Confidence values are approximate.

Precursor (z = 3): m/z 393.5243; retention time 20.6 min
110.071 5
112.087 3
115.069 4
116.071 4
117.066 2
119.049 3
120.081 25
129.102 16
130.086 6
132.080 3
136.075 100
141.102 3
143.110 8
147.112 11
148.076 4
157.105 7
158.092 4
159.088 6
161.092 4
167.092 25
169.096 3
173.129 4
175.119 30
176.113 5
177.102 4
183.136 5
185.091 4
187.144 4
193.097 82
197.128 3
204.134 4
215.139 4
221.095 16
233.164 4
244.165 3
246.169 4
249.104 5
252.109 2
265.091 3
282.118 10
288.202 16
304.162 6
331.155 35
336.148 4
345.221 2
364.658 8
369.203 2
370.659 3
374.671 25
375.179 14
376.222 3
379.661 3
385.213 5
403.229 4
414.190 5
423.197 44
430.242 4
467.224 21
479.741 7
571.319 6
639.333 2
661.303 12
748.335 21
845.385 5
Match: GYLPSH[Carbamidomethyl]YER (prob. 0.90)
PTMs: carbamidomethylation on H6
Calculated mass: 1177.5516 Da
Precursor mass error: -0.5 ppm
Share of listed intensity explained: 60%
Protein: Pre-mRNA-processing-splicing factor 8 (PRPF8, Q6P2Q9)
Location: 2250-2258
Species: Homo sapiens
Stretches of unproven order: G1-Y2
Identified fragments: {"175.12": "y1", "304.16": "y2", "467.22": "y3", "661.30": "y4", "331.16": "y4++", "748.34": "y5", "374.67": "y5++", "845.39": "y6", "423.20": "y6++", "479.74": "y7++", "158.09": "y1-NH3", "414.19": "y6-H2O++", "193.10": "a2", "185.09": "int(PS)", "282.12": "int(SH[Carbamidomethyl])", "110.07": "immonium H", "112.09": "immonium R-NH3", "136.08": "immonium Y"}

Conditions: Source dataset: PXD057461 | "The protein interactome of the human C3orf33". Derived from Homo sapiens. Cleavage enzyme: trypsin. Run on Q Exactive.